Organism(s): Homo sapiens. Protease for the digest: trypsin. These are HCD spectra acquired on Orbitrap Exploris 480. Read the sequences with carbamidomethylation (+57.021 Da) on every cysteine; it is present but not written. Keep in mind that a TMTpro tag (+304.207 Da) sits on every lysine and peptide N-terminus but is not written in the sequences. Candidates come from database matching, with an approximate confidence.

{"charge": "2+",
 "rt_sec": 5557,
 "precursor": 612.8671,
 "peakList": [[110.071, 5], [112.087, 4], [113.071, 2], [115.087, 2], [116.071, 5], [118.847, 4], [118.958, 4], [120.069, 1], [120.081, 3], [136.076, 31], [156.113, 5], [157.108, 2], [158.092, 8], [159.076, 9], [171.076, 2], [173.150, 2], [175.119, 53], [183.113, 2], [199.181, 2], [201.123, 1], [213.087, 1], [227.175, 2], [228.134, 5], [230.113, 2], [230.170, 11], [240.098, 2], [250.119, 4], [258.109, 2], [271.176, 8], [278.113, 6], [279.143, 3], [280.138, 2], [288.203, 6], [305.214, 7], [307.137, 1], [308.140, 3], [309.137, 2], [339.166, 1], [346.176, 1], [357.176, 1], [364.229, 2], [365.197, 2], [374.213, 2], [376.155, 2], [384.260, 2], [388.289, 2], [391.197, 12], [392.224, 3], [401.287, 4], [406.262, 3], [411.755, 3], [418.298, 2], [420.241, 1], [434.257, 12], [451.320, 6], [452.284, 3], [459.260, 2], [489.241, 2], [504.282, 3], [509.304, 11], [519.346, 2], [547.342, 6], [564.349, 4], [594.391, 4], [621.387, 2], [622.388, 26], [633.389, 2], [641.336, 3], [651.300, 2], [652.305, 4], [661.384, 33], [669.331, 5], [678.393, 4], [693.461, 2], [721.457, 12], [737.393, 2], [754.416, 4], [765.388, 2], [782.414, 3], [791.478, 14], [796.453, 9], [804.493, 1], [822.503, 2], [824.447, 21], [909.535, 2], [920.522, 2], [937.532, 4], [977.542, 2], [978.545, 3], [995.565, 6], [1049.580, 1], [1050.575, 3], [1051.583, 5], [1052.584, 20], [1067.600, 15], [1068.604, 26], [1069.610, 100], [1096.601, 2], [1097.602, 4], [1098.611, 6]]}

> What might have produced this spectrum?
EINYILR (98%)

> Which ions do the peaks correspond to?
immonium R-NH3 at 112.087; immonium Y at 136.076; y1-H2O at 157.108; y1-NH3 at 158.092; y1 at 175.119; y2-NH3 at 271.176; y2 at 288.203; cleaved tag at 305.214; y3-NH3 at 384.260; int INY at 391.197; y3 at 401.287; a1 at 406.262; b1 at 434.257; int INYI at 504.282; a2 at 519.346; b2 at 547.342; y4 at 564.349; a3 at 633.389; b3 at 661.384; y5 at 678.393; y6 at 791.478; a4 at 796.453; b4 at 824.447; a5 at 909.535; b5 at 937.532

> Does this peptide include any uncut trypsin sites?
There are none.

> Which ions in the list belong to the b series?
b1, b2, b3, b4 and b5.